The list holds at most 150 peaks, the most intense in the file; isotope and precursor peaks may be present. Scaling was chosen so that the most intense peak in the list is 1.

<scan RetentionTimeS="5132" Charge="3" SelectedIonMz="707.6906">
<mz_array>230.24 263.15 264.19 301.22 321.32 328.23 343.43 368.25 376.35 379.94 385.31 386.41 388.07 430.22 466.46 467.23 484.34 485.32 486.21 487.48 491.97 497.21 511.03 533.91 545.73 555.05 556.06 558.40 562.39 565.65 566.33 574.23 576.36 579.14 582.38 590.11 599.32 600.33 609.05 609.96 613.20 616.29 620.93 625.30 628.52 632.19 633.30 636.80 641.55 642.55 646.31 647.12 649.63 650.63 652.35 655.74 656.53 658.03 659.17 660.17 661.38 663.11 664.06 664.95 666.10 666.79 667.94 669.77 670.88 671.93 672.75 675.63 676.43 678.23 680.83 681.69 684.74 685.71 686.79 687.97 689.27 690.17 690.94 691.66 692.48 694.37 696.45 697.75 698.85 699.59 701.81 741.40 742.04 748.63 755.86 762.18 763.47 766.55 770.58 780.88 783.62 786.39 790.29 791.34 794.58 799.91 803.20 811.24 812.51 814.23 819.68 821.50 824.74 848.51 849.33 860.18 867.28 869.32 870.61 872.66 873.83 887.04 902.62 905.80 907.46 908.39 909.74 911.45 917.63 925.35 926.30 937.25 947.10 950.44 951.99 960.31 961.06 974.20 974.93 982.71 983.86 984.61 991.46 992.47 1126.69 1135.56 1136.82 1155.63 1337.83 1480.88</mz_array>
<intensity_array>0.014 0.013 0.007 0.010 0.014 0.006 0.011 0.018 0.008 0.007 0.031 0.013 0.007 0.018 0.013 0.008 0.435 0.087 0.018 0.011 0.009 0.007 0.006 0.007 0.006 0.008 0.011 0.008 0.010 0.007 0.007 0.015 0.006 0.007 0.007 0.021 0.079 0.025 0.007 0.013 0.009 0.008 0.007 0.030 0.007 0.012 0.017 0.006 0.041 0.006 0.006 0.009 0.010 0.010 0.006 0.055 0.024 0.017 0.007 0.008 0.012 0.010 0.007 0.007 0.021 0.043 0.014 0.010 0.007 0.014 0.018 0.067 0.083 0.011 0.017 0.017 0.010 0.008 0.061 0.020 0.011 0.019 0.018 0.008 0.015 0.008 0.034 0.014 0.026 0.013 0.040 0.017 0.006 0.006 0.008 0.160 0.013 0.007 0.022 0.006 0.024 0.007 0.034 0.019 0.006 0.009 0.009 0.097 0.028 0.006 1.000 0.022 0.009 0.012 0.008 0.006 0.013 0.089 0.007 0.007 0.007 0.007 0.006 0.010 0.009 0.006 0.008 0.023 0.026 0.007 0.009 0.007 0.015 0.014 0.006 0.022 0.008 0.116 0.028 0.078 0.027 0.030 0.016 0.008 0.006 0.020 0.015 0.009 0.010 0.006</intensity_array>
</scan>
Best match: [TMT6plex]-ASWSENSYRPDDVPLR
Match probability: 0.99
Formula: C90[13C]4H142N25[15N]O30 | Precursor mass error: +0.5 ppm | Share of listed intensity explained: 55% | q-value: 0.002 | From protein: CRE-TAG-53 protein (PAPYR_2922, A0ABQ8UND7) | Position in protein: 242-257 | Species: Paratrimastix pyriformis | Precursor neutral mass: 2120.050 Da | Residues the ladder does not order: A1-E5, N6-R9, P10-D11
Annotation: 385.31 is y(3); 484.34 is y(4); 485.32 is y(4) iso1; 599.32 is y(5); 600.33 is y(5) iso1; 655.74 is b(9) 2+; 701.81 is precursor-H2O 3+; 762.18 is b(11) 2+; 790.29 is b(5); 791.34 is b(5) iso1; 811.24 is y(7); 819.68 is b(12) 2+; 869.32 is b(13) 2+; 917.63 is b(14) 2+; 974.20 is b(15) 2+

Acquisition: Biological source: Paratrimastix pyriformis. Sample conditions: material: cells; tmt channels: differential centrifugation subcellular fractions (LOPIT). Proteins were digested with trypsin. Measured on Orbitrap Fusion (CID). MS2 resolution: low (0.5 m/z tolerance).